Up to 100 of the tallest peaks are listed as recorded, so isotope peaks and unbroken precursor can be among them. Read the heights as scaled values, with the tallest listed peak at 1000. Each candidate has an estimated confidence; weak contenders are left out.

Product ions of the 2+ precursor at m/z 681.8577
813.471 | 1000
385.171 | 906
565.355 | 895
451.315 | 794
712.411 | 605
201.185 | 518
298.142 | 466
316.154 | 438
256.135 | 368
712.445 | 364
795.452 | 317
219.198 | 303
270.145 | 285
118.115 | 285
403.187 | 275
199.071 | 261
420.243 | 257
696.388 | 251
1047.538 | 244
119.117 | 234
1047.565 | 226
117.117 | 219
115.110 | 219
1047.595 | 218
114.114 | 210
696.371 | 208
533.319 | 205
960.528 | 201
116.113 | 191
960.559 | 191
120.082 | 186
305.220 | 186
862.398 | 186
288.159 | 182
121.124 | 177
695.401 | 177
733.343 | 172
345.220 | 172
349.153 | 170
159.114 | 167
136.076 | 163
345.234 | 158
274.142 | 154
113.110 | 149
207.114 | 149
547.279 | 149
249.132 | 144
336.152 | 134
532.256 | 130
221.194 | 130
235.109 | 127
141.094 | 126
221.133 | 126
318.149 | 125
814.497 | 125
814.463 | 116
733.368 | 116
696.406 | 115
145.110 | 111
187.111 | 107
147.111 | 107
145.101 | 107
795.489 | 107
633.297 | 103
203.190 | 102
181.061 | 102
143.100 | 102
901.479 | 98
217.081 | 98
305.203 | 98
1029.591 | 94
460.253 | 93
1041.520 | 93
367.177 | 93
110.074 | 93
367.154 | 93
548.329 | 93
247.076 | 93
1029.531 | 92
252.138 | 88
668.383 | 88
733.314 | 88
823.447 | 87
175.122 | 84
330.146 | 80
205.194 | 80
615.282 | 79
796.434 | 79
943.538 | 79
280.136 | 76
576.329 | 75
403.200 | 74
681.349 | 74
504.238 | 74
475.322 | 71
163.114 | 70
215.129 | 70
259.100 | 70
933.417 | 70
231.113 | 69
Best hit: [+42.0106]-SSVSFTFNK[+304.2054] (99%)
Modifications: acetylation on the N-terminus and an iTRAQ 8-plex tag on K9
Molecular formula: C55[13C]7H95N14[15N]O19
Calculated monoisotopic mass: 1361.7134 Da
Precursor mass error: -9.2 ppm
Explained intensity: 43%
Bonds covered: 6 of 8
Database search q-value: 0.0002
Neutral mass: 1361.701 Da
Residues the ladder does not order: S1-S2, T6-F7
Fragment assignments:
813.471	y_4
385.171	b_4-18
565.355	y_2
451.315	y_1
298.142	b_3-18
316.154	b_3
795.452	y_4-18
118.115	tag reporter
403.187	b_4
199.071	b_2-18
119.117	tag reporter
1047.565	y_6
117.117	tag reporter
115.110	tag reporter
114.114	tag reporter
116.113	tag reporter
960.559	y_5
288.159	a_3
695.401	y_3-17
113.110	tag reporter
336.152	internal SFT
696.406	y_3-17 M+1
633.297	b_6-18
217.081	b_2
548.329	y_2-17
796.434	y_4-17

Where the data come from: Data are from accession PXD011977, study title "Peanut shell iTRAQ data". The sample analysed here came from Arachis hypogaea. Enzymatic digestion was performed using trypsin. These spectra were measured on TripleTOF 5600.